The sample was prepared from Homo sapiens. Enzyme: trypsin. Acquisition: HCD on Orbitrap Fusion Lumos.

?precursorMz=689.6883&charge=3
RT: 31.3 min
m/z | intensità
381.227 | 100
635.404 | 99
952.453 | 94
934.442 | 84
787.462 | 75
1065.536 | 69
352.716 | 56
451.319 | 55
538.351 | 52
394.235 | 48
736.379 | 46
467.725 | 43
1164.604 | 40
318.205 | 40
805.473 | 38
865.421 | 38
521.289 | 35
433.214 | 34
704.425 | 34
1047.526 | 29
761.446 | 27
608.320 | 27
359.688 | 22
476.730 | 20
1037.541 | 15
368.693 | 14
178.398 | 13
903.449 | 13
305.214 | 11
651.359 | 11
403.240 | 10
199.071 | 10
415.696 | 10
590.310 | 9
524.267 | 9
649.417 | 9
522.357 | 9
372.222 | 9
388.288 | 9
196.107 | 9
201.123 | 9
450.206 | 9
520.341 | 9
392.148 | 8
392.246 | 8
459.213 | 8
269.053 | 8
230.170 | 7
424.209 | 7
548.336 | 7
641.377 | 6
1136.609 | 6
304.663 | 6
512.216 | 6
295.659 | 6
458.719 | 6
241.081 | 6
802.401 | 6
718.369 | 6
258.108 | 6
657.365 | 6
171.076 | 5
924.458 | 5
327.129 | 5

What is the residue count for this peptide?
It contains 13 residues.

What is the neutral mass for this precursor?
Neutral mass = 3 × (m/z − 1.00728) = 2066.043 Da.

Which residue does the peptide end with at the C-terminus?
K, lysine.

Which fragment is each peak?
451.319 is y1 +K[TMTpro], 538.351 is y2 +S, 635.404 is y3 +P, 318.205 is y3^2, 802.401 is y4 +S[Phospho], 903.449 is y5 +T, 392.246 is b1 +[TMTpro]-S, 521.289 is b2 +E, 608.320 is b3 +S, 736.379 is b4 +Q, 865.421 is b5 +E, 952.453 is b6 +S, 1065.536 is b7 +L, 1164.604 is b8 +V, 520.341 is y2-H2O, 704.425 is y4-H3PO4, 352.716 is y4-H3PO4^2, 805.473 is y5-H3PO4, 403.240 is y5-H3PO4^2, 590.310 is b3-H2O, 718.369 is b4-H2O, 934.442 is b6-H2O, 1047.526 is b7-H2O, 924.458 is a6, 1037.541 is a7, 1136.609 is a8, 201.123 is int(SL), 258.108 is int(QE), 269.053 is int(TS[Phospho]), 305.214 is tag ion

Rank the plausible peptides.
[TMTpro]-SESQESLVTS[Phospho]PSK[TMTpro]
Conf.: 99%

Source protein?
Putative Polycomb group protein ASXL2 (ASXL2, Q76L83), residues 515 to 527.

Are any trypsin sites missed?
No.